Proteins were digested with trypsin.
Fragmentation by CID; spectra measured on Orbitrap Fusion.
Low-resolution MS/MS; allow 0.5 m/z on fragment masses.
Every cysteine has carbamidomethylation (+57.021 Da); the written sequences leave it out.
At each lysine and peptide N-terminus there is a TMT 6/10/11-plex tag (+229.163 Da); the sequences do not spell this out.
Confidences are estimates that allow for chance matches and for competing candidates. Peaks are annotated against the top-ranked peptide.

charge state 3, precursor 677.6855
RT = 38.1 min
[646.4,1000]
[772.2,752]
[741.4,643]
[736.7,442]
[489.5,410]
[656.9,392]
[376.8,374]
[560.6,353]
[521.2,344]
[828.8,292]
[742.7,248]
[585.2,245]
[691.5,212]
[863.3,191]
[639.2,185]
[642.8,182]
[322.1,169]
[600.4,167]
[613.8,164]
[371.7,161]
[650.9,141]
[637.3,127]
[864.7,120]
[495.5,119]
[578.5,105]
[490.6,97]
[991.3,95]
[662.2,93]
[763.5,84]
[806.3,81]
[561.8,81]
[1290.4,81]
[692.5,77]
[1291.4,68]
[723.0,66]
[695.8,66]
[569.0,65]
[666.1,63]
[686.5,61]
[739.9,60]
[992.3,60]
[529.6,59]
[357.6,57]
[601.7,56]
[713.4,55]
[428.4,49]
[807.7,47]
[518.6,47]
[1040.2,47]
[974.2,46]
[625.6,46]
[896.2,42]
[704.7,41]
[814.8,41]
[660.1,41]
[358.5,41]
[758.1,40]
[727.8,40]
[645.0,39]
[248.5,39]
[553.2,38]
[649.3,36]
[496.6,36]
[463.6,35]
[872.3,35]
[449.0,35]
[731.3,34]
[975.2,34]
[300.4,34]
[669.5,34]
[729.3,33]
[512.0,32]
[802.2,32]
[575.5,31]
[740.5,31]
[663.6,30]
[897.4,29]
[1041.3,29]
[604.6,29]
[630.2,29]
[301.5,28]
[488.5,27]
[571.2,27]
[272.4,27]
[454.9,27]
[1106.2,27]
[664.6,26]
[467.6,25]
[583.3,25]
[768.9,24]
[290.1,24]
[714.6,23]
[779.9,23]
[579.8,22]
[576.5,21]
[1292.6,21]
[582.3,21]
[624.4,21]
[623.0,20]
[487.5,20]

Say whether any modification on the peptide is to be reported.
Yes; oxidation on M4.

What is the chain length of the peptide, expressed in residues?
Its length is 15 residues.

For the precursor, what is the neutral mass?
The calculation (m/z − 1.00728) × 3 returns 2030.035 Da.

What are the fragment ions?
489.5: y2, 560.6: y3, 691.5: y4, 495.5: b3, 322.1: b4++, 741.4: b5, 371.7: b5++, 521.2: b8++, 585.2: b9++, 613.8: b10++, 736.7: b12++, 772.2: b13++, 662.2: b11-H2O++, 828.8: b14++ or y13-H2O++, 490.6: y2 13C, 692.5: y4 13C

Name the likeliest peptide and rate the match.
AGHM(+15.99)VPSDQGDMALK
Confidence: very strong

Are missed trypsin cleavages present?
It has none.

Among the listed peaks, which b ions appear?
b3, b4, b5, b8, b9, b10, b12 and b13.

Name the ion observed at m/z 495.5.
m/z 495.5, ion b3, the first 3 residues (AGH), charge 1+.

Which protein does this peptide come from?
Retinoid-inducible serine carboxypeptidase (SCPEP1, Q9HB40), residues 429 to 443.